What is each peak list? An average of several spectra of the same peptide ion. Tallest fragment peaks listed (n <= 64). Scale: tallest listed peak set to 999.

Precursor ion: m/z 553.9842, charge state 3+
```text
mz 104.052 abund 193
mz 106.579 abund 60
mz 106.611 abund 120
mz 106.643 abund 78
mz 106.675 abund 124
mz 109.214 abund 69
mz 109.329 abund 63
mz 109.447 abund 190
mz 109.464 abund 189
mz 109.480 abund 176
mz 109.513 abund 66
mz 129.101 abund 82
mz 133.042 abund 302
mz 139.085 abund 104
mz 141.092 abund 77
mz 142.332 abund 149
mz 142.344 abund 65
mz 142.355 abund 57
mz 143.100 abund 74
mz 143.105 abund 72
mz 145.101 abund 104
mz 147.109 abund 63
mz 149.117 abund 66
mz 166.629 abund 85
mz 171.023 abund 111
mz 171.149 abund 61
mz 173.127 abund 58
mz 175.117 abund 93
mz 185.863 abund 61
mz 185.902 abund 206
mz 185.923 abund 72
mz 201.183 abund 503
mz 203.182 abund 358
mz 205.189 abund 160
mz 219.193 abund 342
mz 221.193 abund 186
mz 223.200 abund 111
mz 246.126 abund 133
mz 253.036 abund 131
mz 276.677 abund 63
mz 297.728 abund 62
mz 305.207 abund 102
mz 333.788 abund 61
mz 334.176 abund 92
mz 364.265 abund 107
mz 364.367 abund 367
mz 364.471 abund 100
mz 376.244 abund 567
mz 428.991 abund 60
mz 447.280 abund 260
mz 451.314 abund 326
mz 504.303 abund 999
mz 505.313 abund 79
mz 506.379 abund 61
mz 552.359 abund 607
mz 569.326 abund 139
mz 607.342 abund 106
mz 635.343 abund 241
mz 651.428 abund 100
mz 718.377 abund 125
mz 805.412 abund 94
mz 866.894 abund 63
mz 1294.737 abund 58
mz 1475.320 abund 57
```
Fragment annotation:
451.314: y(1)
552.359: y(2)
651.428: y(3)
376.244: b(1)
447.280: b(2)
504.303: b(3)
635.343: b(4)
718.377: b(5)-H2O
607.342: a(4)
104.052: immonium M
133.042: immonium C(cam)
305.207: whole tag
505.313: b(3) M+1
Top candidate: (+304.21)-AAGMTC(+57.02)IVTK(+304.21) (secure)
Mods: an iTRAQ 8-plex tag on the N-terminus, carbamidomethylation on C6 and an iTRAQ 8-plex tag on K10
Theoretical neutral mass: 1658.9309 Da
Share of listed intensity explained: 40%
Protein match: CBBY-like protein (CBBY, Q94K71)
Protein positions: 268-277
Stretches of unproven order: T5-I7

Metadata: The material is from Arabidopsis thaliana. Tandem mass spectra were obtained by HCD.